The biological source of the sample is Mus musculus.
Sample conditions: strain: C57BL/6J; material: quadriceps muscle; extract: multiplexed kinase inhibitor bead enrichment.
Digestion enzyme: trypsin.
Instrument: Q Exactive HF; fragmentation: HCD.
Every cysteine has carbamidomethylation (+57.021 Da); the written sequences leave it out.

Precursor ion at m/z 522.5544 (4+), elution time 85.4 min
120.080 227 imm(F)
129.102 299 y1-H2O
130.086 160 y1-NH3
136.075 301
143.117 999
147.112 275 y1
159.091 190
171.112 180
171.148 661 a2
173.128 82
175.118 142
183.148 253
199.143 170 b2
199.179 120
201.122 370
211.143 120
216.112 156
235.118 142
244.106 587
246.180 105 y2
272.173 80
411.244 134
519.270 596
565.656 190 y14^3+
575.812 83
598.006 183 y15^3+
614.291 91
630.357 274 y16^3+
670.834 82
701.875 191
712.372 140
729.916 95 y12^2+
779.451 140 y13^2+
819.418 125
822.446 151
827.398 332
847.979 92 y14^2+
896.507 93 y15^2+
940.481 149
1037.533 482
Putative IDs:
1. VVPPHVEFLRPLTDLQVK | high, 90%
Mods: none; Chemical formula: C98H159N25O25; Calculated monoisotopic mass: 2086.1939 Da; Precursor mass error: -2.6 ppm; Explained intensity: 32%; Cleavages seen: 7 of 17; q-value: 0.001; Organism: Mus musculus; Observed mass: 2086.188 Da; Termini: one end was not made by the enzyme